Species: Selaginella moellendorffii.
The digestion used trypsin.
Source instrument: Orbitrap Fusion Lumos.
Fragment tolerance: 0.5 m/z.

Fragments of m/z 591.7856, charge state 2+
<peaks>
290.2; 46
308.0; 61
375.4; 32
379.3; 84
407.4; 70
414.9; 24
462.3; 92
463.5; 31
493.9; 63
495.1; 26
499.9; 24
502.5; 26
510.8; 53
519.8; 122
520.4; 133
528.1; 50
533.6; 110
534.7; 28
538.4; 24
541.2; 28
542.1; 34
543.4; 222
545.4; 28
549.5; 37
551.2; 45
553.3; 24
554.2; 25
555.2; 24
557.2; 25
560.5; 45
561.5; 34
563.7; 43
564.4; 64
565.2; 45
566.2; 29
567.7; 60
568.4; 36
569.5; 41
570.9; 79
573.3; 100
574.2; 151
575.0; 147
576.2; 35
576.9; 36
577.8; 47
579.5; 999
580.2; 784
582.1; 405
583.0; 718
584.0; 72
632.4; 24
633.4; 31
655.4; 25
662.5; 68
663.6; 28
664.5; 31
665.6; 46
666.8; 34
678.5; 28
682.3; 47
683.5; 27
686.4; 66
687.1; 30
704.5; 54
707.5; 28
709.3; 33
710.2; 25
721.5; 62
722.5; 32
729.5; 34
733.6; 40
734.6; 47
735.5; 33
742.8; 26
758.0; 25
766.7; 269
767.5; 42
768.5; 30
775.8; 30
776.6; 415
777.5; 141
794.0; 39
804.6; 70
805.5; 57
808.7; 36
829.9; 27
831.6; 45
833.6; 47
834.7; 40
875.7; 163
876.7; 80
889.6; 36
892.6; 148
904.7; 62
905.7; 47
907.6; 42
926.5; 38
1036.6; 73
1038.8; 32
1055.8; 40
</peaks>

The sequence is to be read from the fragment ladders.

A neutral mass of 1181.557 Da follows from the precursor at m/z 591.7856 with charge 2+.

y series (read from the C-terminus; start 19.018, water plus a proton):
y(n) 375.4: +356.4 = a stretch that the mass alone does not identify
y(n) 462.3: +86.9 = S
y(n) 533.6: +71.3 = A
y(n) 662.5: +128.9 = E
y(n) 776.6: +114.1 = N
y(n) 875.7: +99.1 = V
y(n) 1038.8: +163.1 = Y
Gap between the last y ion and the whole peptide (MH+): 143.8 = a mass that would fit G + S

The b series is read from the N-terminus and starts from a proton (1.007):
b(n) 407.4: +406.4 = a stretch that the mass alone does not identify
b(n) 721.5: +314.1 = a mass that would fit K/Q + W
b(n) 808.7: +87.2 = S
b(n) 907.6: +98.9 = V
b(n) 1036.6: +129.0 = E
What is left from the last b ion to MH+ less water: 128.0 = K/Q

Partial sequence: [143.8 Da]YVNEASVE(K/Q).

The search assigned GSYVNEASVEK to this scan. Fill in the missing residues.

GS weighs 144.053, for the gap of 143.8.
Total: 1181.556 Da calculated, 1181.557 Da from the precursor.

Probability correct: 99%
Assigned peaks: 290.2 b3-H2O, 375.4 y3, 379.3 a4, 407.4 b4, 462.3 y4, 463.5 y4 iso1, 519.8 y9++, 533.6 y5, 534.7 y5 iso1, 583.0 precursor-H2O++, 632.4 b6-H2O, 633.4 b6-NH3, 662.5 y6, 663.6 y6 iso1, 721.5 b7, 722.5 b7 iso1, 776.6 y7, 777.5 y7 iso1, 808.7 b8, 875.7 y8, 876.7 y8 iso1, 889.6 b9-H2O, 907.6 b9, 1036.6 b10, 1038.8 y9